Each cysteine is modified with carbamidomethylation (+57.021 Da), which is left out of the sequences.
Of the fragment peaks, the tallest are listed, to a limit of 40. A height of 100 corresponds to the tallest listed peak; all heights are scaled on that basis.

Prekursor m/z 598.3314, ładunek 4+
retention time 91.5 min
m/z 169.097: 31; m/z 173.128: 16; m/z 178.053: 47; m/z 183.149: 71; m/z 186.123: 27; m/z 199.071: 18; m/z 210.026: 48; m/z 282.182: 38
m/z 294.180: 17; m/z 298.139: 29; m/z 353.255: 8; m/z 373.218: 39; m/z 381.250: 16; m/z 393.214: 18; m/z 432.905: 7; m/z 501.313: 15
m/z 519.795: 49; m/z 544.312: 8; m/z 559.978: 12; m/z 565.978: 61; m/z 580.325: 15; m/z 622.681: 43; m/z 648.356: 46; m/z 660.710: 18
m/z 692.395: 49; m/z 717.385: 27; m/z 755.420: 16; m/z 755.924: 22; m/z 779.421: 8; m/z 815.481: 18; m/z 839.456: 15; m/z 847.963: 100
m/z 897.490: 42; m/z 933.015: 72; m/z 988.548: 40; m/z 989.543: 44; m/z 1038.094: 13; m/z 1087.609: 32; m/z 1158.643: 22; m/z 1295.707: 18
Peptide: VSEPLAVGQTIHAVGTLSEKPTR
Estimated confidence: confident
Elemental formula: C104H176N30O34 | Monoisotopic mass: 2389.2965 Da | Error: -0.0 ppm | Share of listed intensity explained: 59% | Cleavages seen: 13 of 22 | Protein: Galectin (lec-5, G5EFI4) | Residues: 46-68 | Organism: Caenorhabditis elegans | Neutral mass: 2389.296 Da | Residues the ladder does not order: V1-E3, G8-Q9, T10-I11, G15-L17, S18-E19, P21-R23
Annotated peaks:
b2-H2O	169.097
int. PLA	282.182
b3-H2O	298.139
y3	373.218
int. PLAV	381.250
y4	501.313
y10++	544.312
y12++	648.356
y20+++	692.395
y6	717.385
y14++	755.420
y14++ isotope	755.924
y16-NH3++	839.456
y16++	847.963
y17++	897.490
y18++	933.015
y9	988.548
y19++	989.543
y20++	1038.094
y10	1087.609
y11	1158.643
y12	1295.707

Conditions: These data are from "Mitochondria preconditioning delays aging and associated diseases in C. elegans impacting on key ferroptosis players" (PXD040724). Sample organism: Caenorhabditis elegans. Sample conditions: material: whole worms; extract: tryptic digest of worm lysate. The protein sample was treated with trypsin for digestion. Instrument: Q Exactive.